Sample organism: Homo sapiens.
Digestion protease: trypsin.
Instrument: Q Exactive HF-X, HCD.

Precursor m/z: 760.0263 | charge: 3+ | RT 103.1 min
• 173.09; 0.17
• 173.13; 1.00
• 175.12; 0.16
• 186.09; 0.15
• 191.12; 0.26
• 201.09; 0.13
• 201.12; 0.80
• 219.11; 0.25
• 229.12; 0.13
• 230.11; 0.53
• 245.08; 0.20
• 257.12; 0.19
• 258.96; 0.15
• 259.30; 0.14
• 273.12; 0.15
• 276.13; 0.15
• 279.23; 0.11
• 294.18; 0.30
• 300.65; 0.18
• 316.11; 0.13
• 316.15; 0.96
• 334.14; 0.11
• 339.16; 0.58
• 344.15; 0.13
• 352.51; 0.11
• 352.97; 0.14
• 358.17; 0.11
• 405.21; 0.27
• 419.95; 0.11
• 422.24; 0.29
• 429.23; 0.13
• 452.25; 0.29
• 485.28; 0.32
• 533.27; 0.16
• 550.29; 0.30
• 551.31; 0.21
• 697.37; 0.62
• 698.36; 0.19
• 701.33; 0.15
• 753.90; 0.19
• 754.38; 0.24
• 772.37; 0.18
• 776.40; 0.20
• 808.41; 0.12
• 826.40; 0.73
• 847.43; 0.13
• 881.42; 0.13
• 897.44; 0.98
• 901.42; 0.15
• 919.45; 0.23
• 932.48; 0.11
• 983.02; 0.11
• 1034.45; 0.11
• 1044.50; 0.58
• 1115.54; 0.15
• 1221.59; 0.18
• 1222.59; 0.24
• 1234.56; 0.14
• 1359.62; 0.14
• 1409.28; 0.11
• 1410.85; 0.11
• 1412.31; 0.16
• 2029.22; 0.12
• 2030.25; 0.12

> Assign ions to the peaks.
ion	m/z
y2	294.18
y3	422.24
y4	550.29
y5	697.37
y6	826.40
y7	897.44
y8	1044.50
y9	1115.54
y11	1359.62
b2	201.12
b3	316.15
b4	429.23
b7	701.33
b8	772.37
b9	919.45
b12	1234.56
y3-NH3	405.21
y4-NH3	533.27
y6-H2O	808.41
b8-H2O	754.38
b9-H2O	901.42
a2	173.13
int(EA-CO)	173.09
int(GQ)	186.09
int(AF-CO)	191.12
int(EA)	201.09
int(AF)	219.11
int(LD)	229.12
int(DE)	245.08
int(QQ)	257.12
int(SGQ)	273.12
int(FQ)	276.13
int(DEA)	316.11
int(AFD)	334.14
int(SGQA)	344.15

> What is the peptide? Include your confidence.
SLDLSGQAFDEAFAEFQQFK
Posterior probability: 99%

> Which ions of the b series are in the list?
b2, b3, b4, b7, b8, b9 and b12.

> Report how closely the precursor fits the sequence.
m/z (calc) = 760.0269; error = -0.8 ppm.

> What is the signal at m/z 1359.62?
The signal at m/z 1359.62 corresponds to y11, namely the last 11 residues (DEAFAEFQQFK), charge 1+.

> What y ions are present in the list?
y2, y3, y4, y5, y6, y7, y8, y9 and y11.